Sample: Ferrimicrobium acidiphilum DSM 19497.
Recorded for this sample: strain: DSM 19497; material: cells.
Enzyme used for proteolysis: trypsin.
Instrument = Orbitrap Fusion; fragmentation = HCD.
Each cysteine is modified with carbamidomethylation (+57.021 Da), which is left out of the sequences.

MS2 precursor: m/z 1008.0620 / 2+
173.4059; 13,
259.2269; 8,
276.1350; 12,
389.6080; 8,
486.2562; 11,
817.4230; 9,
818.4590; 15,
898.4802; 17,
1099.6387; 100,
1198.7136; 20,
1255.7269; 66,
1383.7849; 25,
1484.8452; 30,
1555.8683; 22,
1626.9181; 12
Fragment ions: 818.4590 y8 | 1099.6387 y11 +PAI | 1198.7136 y12 +V | 1255.7269 y13 +G | 1383.7849 y14 +Q | 1484.8452 y15 +T | 1555.8683 y16 +A | 1626.9181 y17 +A | 276.1350 b3 +GFA | 817.4230 b9 | 898.4802 b10-H2O
Proposed peptide: GFALAATQGVPAILQ[Deamidated]SAISAK
Confidence in the match: 80%
Next best: none
Observed mass: 2014.109 Da